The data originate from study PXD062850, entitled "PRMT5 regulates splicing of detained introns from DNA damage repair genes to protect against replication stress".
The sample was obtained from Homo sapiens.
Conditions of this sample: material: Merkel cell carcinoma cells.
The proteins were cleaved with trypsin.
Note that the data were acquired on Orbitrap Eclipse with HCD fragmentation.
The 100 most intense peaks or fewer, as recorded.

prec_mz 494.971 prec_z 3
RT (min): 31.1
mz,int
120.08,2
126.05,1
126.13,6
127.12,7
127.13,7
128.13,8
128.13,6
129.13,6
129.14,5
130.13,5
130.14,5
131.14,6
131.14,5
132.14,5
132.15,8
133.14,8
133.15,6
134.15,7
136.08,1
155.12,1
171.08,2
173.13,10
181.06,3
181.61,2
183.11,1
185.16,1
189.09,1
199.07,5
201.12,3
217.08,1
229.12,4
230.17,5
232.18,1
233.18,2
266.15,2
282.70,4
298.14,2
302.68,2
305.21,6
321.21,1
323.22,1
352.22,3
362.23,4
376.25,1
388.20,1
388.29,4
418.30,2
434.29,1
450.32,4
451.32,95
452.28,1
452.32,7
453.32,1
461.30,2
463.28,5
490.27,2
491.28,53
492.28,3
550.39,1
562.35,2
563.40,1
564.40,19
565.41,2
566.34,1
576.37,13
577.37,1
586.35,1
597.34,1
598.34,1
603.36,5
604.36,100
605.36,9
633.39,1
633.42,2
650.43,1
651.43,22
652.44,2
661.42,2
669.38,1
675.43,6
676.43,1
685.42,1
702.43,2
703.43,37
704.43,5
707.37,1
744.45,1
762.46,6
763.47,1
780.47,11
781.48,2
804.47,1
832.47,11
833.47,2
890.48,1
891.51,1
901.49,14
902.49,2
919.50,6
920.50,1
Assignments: 451.32 y1 +K(+304.21) | 564.40 y2 +L | 282.70 y2^2 | 651.43 y3 +S | 780.47 y4 +E | 362.23 b1 +(+304.21)-G | 491.28 b2 +E | 604.36 b3 +L | 703.43 b4 +V | 832.47 b5 +E | 919.50 b6 +S | 434.29 y1-NH3 | 633.42 y3-H2O | 762.46 y4-H2O | 586.35 b3-H2O | 685.42 b4-H2O | 901.49 b6-H2O | 463.28 a2 | 576.37 a3 | 675.43 a4 | 804.47 a5 | 891.51 a6 | 173.13 internal SL-CO | 183.11 internal SL-H2O | 189.09 internal ES-CO | 199.07 internal ES-H2O | 201.12 internal SL | 217.08 internal ES | 229.12 internal VE | 305.21 tag ion | 126.13 reporter | 127.12 reporter | 127.13 reporter | 128.13 reporter | 128.13 reporter | 129.13 reporter | 129.14 reporter | 130.13 reporter | 130.14 reporter | 131.14 reporter | 131.14 reporter | 132.14 reporter | 132.15 reporter | 133.14 reporter | 133.15 reporter | 134.15 reporter | 452.32 y1 isotope | 453.32 y1 2nd isotope | 492.28 b2 isotope | 565.41 y2 isotope | 577.37 a3 isotope | 605.36 b3 isotope | 652.44 y3 isotope | 676.43 a4 isotope | 704.43 b4 isotope | 763.47 y4-H2O isotope | 781.48 y4 isotope | 833.47 b5 isotope | 902.49 b6-H2O isotope | 920.50 b6 isotope
Suggested sequence: (+304.21)-GELVESLK(+304.21) (confidence 99%)
Mods: a TMTpro tag on the N-terminus and a TMTpro tag on K8; Chemical formula: C54[13C]14H117N11[15N]4O20; Share of listed intensity explained: 90%; Order taken from the database: none